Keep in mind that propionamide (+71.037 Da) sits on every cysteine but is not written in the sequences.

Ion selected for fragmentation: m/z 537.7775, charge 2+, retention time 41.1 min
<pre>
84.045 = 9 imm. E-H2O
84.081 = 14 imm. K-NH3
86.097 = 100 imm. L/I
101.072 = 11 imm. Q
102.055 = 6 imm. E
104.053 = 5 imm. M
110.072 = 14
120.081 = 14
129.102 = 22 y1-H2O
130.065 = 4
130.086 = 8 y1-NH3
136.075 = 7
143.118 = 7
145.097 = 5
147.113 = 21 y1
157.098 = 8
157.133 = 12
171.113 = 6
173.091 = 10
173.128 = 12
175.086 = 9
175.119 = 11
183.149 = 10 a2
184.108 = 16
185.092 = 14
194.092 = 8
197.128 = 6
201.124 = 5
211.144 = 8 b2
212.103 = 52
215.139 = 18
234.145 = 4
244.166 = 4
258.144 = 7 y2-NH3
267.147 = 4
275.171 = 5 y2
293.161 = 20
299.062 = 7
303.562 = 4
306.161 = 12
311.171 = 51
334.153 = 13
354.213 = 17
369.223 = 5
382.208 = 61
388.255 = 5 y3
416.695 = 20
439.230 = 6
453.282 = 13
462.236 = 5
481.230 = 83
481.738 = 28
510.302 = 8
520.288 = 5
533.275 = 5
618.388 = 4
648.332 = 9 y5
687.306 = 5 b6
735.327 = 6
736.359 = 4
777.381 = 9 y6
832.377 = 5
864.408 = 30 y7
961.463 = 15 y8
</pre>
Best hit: IPSEMELQK (confident)
Modifications: none; Precursor error: -2.1 ppm; Intensity explained: 32%; Backbone bonds with an ion: 7 of 8; Protein: Beta-hexosaminidase (HEXB, H7BWW2); Residues: 98-106; Measured neutral mass: 1073.540 Da

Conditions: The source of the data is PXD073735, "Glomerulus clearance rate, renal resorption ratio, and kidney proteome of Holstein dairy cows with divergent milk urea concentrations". The sample originates from Bos taurus. Sample conditions: strain: German Holstein; material: kidney cortex and medulla; medium: total mixed ration, 15% crude protein. The enzyme used for digestion was trypsin. Source instrument: Q Exactive HF.